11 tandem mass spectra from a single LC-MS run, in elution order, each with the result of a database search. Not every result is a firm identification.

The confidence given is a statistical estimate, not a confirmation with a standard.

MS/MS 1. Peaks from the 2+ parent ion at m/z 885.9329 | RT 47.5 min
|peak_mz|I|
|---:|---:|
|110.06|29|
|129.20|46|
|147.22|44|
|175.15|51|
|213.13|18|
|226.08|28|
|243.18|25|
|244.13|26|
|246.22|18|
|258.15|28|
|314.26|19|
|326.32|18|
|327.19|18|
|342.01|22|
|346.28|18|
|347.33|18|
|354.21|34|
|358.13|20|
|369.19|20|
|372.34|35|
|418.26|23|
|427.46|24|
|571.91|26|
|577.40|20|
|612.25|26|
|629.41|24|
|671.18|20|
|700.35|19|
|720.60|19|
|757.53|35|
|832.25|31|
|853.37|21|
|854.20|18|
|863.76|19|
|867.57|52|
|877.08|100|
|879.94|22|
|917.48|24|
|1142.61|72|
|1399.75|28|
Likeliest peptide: KNEPC[Carbamidomethyl]PQC[Carbamidomethyl]GAELVIR, probability 99%
Elemental formula: C73H123N23O24S2; Precursor mass error: -2.3 ppm; Intensity explained: 45%; Backbone bonds with an ion: 6 of 14; Order not fixed by the main ion series: K1-N2, P4-C5, P6-Q7, G9-I14
Fragment assignments: 877.08 is precursor-H2O^2; 1142.61 is y10; 175.15 is y1; 372.34 is b3; 757.53 is y7; 354.21 is b3-H2O; 226.08 is b2-NH3; 1399.75 is y12; 612.25 is b5-NH3; 571.91 is y10^2 or b10^2; 243.18 is b2; 917.48 is y8; 629.41 is y5 or b5; 700.35 is y6 or y12^2

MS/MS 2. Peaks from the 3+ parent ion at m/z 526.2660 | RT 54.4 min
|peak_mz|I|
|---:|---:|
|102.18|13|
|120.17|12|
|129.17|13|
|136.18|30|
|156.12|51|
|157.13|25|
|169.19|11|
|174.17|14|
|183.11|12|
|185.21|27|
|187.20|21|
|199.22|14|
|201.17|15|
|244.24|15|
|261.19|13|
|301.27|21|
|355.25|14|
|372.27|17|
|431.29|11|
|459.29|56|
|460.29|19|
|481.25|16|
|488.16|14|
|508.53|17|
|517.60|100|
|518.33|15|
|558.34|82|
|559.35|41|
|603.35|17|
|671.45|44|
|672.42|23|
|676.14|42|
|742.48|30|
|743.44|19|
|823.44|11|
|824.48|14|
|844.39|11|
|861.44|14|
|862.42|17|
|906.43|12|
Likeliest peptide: YTDTPAGEALVSAGPK, probability 99%
Elemental formula: C69H109N17O25; Precursor mass error: -1.2 ppm; Intensity explained: 43%; Backbone bonds with an ion: 8 of 15; Order not fixed by the main ion series: Y1-T4, P5-E8, P15-K16
Fragment assignments: 558.34 is y6; 459.29 is y5; 671.45 is y7; 136.18 is imm Y; 742.48 is y8; 672.42 is y7 13C; 301.27 is y3; 460.29 is y5 13C; 372.27 is y4; 603.35 is b12^2; 481.25 is b4; 244.24 is y2; 355.25 is y4-NH3; 129.17 is y1-H2O; 906.43 is b9

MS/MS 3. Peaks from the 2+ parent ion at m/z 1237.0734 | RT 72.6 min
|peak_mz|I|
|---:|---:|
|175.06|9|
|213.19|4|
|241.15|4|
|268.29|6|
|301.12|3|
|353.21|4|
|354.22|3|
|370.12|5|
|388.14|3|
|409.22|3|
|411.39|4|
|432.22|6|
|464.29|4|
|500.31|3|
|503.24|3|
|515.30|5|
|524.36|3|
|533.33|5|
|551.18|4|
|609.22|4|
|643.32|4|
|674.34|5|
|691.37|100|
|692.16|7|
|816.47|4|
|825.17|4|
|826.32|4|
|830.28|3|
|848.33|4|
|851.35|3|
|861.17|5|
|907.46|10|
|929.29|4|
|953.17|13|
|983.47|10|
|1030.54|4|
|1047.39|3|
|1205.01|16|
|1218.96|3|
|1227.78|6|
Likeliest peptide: TRFPVAM[Oxidation]IDEFQDTDPQQYR, probability 60%
Fragment assignments: 691.37 is y5; 907.46 is y7; 175.06 is y1; 674.34 is y5-NH3; 241.15 is b2-NH3; 1030.54 is b9-NH3; 1047.39 is b9; 388.14 is b3-NH3

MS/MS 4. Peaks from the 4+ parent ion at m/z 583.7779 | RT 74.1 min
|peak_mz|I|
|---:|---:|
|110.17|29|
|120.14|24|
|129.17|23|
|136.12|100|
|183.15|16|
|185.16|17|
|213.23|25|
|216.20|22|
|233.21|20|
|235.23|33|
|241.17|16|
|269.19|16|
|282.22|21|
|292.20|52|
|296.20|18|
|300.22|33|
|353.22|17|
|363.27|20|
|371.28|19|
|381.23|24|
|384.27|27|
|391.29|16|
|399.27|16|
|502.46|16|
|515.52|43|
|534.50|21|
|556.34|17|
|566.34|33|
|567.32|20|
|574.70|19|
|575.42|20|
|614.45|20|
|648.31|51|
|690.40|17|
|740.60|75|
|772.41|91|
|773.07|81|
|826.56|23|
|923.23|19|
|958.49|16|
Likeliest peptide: AGYVPDSVPLEHHMFGMM[Oxidation]LGK, probability 35% / AGYVPDSVPLEHHMFGM[Oxidation]MLGK, probability 30% / AGYVPDSVPLEHHM[Oxidation]FGMMLGK, probability 25%
Positional isomers that this scan does not fully resolve.
Fragment assignments (best match): 136.12 is imm Y; 772.41 is y13^2; 292.20 is b3; 648.31 is y17^3; 515.52 is y13^3; 300.22 is y3-NH3; 110.17 is imm H; 120.14 is imm F; 129.17 is b2 or y1-H2O; 534.50 is y9^2; 363.27 is a4; 923.23 is y16^2; 690.40 is b7; 391.29 is b4

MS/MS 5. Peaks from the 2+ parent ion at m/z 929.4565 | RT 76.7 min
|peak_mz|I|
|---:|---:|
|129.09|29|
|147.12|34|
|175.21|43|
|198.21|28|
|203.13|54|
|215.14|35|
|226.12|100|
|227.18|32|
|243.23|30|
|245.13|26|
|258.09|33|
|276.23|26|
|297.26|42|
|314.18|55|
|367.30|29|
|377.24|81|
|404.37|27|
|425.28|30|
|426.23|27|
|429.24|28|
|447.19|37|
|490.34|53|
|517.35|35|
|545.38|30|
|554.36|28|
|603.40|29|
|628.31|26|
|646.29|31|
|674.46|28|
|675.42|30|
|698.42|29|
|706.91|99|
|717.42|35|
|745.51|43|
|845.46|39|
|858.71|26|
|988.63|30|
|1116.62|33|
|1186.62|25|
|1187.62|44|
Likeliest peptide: SDEDPQAQELAALITEK, probability 99%
Elemental formula: C78H128N20O32; Precursor mass error: -1.0 ppm; Intensity explained: 39%; Backbone bonds with an ion: 11 of 16; Order not fixed by the main ion series: S1-D2, E3-D4, P5-Q6, A7-E9
Fragment assignments: 377.24 is y3; 314.18 is b3-H2O; 203.13 is b2; 490.34 is y4; 175.21 is a2; 745.51 is y7; 447.19 is b4; 147.12 is y1; 603.40 is y5; 129.09 is y1-H2O; 674.46 is y6; 429.24 is b4-H2O; 858.71 is y8; 276.23 is y2; 1186.62 is y11

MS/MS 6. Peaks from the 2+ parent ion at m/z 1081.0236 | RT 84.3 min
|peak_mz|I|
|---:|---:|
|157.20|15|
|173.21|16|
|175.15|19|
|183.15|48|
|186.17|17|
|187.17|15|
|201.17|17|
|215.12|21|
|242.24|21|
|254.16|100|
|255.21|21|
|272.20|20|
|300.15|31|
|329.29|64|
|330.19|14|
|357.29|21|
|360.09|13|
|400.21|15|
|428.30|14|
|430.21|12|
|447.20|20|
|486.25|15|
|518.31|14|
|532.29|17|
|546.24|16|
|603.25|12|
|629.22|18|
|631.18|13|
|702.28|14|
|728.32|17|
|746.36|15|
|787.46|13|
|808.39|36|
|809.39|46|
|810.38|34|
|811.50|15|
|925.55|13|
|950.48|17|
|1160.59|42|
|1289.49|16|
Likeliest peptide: ATDDEVAAVEPLYQALNEGR, probability 90%
Elemental formula: C92H145N25O35; Precursor mass error: -0.4 ppm; Intensity explained: 24%; Backbone bonds with an ion: 9 of 19; Order not fixed by the main ion series: A1-T2, D3-E5, A8-V9, P11-L12, Q14-G19
Fragment assignments: 1160.59 is y10; 215.12 is y2-NH3; 175.15 is y1; 532.29 is b5; 950.48 is y8; 173.21 is b2; 1289.49 is y11; 157.20 is y1-H2O; 702.28 is b7; 631.18 is b6; 787.46 is y7; 603.25 is a6

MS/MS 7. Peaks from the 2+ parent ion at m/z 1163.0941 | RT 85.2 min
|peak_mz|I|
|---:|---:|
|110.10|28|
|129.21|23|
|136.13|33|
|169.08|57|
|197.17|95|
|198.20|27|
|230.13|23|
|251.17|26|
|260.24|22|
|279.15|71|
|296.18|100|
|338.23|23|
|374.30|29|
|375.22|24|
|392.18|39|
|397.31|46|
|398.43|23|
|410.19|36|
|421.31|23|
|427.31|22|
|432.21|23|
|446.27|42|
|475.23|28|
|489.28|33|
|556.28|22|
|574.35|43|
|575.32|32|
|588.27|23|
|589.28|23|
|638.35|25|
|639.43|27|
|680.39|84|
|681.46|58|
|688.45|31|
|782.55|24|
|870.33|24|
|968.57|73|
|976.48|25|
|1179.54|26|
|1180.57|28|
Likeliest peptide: YDIPVVMQTVGFGHTPWHIK, probability 90%
Elemental formula: C110H161N27O27S; Precursor mass error: -1.7 ppm; Intensity explained: 31%; Backbone bonds with an ion: 8 of 19; Order not fixed by the main ion series: Y1-D2, V6-V10, G11-T15, P16-W17, I19-K20
Fragment assignments: 680.39 is y5; 279.15 is b2; 397.31 is y3; 392.18 is b3; 489.28 is b4; 374.30 is b3-H2O; 110.10 is imm H; 1179.54 is y10; 251.17 is a2; 129.21 is y1-H2O; 588.27 is b5; 260.24 is y2

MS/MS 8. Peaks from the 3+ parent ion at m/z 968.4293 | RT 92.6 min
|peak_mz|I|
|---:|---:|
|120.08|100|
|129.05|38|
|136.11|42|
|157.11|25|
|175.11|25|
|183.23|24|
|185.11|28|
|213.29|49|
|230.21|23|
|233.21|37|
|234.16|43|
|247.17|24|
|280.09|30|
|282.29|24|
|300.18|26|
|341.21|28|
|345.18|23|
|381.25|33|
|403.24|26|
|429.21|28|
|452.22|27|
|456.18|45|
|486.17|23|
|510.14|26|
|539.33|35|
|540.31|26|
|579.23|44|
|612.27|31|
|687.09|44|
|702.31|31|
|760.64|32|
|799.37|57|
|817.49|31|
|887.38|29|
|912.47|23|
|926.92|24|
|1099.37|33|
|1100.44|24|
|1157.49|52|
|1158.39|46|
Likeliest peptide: MDNSPWRPDIC[Carbamidomethyl]FLNPDQDYSAFSK, probability 99%
Elemental formula: C128H183N33O41S2; Precursor mass error: -1.0 ppm; Intensity explained: 54%; Backbone bonds with an ion: 11 of 23; Order not fixed by the main ion series: M1-D2, N3-R7, P8-D9, I10-C11, L13-N14, P15-D18, S23-K24
Fragment assignments: 120.08 is imm F; 799.37 is y7-H2O; 1157.49 is y10; 1158.39 is y10 13C; 687.09 is b11^2; 579.23 is y10^2; 234.16 is y2; 136.11 is imm Y; 129.05 is y1-H2O; 539.33 is y5; 1099.37 is b9; 381.25 is y3; 760.64 is b12^2; 702.31 is y6; 887.38 is b7; 452.22 is y4; 1100.44 is b9 13C; 247.17 is b2

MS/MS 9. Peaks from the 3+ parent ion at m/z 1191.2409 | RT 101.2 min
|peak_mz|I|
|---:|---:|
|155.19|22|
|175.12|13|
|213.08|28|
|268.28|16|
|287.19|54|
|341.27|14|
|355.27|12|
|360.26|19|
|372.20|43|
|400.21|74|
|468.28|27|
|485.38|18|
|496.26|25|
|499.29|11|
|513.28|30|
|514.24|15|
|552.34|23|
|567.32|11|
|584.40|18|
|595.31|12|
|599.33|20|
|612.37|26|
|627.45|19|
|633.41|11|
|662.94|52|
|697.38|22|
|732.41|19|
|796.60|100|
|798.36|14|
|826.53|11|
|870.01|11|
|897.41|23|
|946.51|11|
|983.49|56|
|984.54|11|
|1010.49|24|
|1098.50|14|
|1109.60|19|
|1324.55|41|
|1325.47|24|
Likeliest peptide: GDNLIVLTPSDHM[Oxidation]LVPDFPGLPEDGC[Carbamidomethyl]TITFER, probability 90%
Elemental formula: C157H243N39O52S2; Precursor mass error: -0.1 ppm; Intensity explained: 65%; Backbone bonds with an ion: 13 of 31; Order not fixed by the main ion series: G1-N3, L7-T8, P9-S10, D11-D17, P19-L21, P22-E23, G25-I28, T29-E31
Fragment assignments: 796.60 is y14^2; 400.21 is b4; 983.49 is y8; 287.19 is b3; 662.94 is y11^2; 372.20 is a4; 1324.55 is y11; 513.28 is b5; 612.37 is b6; 496.26 is b5-NH3; 1325.47 is y11 13C; 1010.49 is b10; 552.34 is y4; 584.40 is a6; 1098.50 is y9; 175.12 is y1; 595.31 is b6-NH3; 870.01 is y15^2; 984.54 is y8 13C; 826.53 is b8

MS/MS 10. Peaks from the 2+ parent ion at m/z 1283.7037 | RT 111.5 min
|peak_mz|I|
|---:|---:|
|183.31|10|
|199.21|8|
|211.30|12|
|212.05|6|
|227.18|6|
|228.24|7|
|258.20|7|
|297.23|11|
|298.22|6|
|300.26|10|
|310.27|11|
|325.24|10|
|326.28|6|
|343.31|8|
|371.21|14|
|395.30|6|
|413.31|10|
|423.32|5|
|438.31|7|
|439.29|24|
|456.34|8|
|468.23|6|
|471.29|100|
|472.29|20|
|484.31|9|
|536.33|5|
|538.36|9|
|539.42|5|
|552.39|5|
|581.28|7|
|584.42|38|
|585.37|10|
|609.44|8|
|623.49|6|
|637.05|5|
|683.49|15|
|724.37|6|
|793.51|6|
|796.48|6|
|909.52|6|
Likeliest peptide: LLADAPLVEVADGDYDIIVLPGGIK, probability 75% / LLADAPLVEVADGDYDIIVLPGGLK, probability 10% / LLADAPLVEVADGEYDVIVLPGGIK, probability 5%
Fragment assignments (best match): 471.29 is y5; 584.42 is y6; 472.29 is y5 13C; 683.49 is y7; 585.37 is y6 13C; 413.31 is b4; 300.26 is y3-NH3; 484.31 is b5; 199.21 is a2; 456.34 is a5; 581.28 is b6; 298.22 is b3; 796.48 is y8; 395.30 is b4-H2O; 793.51 is b8; 909.52 is y9; 227.18 is b2

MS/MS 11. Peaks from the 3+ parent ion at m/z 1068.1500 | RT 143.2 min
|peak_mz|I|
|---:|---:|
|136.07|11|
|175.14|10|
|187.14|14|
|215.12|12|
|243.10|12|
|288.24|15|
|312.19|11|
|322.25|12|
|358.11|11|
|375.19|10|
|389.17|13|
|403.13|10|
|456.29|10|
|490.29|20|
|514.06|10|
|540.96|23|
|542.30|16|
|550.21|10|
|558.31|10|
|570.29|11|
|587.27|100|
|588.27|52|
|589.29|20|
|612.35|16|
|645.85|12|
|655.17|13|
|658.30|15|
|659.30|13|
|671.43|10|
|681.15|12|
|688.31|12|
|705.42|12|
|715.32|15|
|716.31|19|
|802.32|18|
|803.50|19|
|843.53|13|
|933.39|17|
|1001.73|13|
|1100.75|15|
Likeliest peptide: ESLNDVM[Oxidation]AELGM[Oxidation]TEGFDVGLEMSGAPPAFR, probability 75% / ESLNDVM[Oxidation]AELGMTEGFDVGLEM[Oxidation]SGAPPAFR, probability 10%
Positional isomers that this scan does not fully resolve.
Fragment assignments (best match): 587.27 is y5; 490.29 is y4; 802.32 is y8; 933.39 is y9; 658.30 is y6; 715.32 is y7; 322.25 is y2; 312.19 is b3-H2O; 358.11 is y7^2; 570.29 is y5-NH3; 375.19 is y3-H2O; 175.14 is y1

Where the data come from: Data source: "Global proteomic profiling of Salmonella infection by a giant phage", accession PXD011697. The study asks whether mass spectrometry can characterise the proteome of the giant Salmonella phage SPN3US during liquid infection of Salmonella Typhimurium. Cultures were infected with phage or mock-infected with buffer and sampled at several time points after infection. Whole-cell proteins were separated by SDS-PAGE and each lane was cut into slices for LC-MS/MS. Recorded for this sample: organism: Salmonella enterica serovar Typhimurium; material: cells; medium: M9CA medium with glucose. Cleavage enzyme: trypsin. Tandem mass spectra were obtained on Orbitrap Fusion Lumos. Fragment m/z values are accurate only to about 0.5.